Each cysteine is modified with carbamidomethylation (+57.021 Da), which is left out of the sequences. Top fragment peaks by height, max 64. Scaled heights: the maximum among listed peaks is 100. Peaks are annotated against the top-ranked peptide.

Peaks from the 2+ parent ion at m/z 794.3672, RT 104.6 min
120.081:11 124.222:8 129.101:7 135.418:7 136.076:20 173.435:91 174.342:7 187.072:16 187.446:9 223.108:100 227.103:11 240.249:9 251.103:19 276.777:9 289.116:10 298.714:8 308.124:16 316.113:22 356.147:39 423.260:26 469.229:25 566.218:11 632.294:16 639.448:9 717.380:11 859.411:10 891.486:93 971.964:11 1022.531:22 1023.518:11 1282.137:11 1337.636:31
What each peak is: 129.10: y1-H2O; 136.08: immonium Y; 187.07: internal GE; 223.11: a2; 227.10: internal PE; 251.10: b2; 308.12: b3; 316.11: internal GEE; 356.15: internal PEE; 423.26: y3; 469.23: internal PEEI; 566.22: b5; 632.29: y10-NH3 2+; 891.49: y7; 1022.53: y8; 1337.64: y11
Rank 1: SYGEEMPEEIYLK
Certainty: 90%
Calculated mass: 1586.7174 Da
Precursor mass error: +1.5 ppm
Share of listed intensity explained: 67%
Cleavages seen: 5 of 12
Protein match: Dynein axonemal heavy chain 17 (Dnah17, Q69Z23)
Taxon: Mus musculus
Precursor neutral mass: 1586.720 Da
Residues the ladder does not order: S1-Y2, P7-I10, Y11-K13

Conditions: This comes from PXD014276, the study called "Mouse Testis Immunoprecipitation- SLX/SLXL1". Sample: Mus musculus. Conditions of this sample: material: testis lysate; treatment: SLX/SLXL1 antibody immunoprecipitation. The protease used was trypsin. Frag. method: HCD.